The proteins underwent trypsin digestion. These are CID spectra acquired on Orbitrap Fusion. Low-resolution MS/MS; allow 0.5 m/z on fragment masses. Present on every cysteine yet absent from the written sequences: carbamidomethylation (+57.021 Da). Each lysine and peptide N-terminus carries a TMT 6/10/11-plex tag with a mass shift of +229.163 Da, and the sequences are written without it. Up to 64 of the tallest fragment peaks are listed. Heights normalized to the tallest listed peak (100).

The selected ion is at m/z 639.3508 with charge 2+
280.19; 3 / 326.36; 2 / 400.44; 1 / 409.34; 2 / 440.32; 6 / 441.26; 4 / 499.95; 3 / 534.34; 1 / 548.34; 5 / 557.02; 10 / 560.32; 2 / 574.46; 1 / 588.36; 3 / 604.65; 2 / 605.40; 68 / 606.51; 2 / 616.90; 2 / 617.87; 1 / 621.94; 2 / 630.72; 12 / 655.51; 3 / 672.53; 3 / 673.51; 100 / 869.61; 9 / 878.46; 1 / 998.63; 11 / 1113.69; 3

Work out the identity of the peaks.
280.19: y2
409.34: y3
605.40: y5
574.46: b4
673.51: b5
869.61: b7
998.63: b8
588.36: y5-17
655.51: b5-18
630.72: precursor-18(2+)
606.51: y5+i

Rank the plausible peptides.
VASSVPVENF (99%)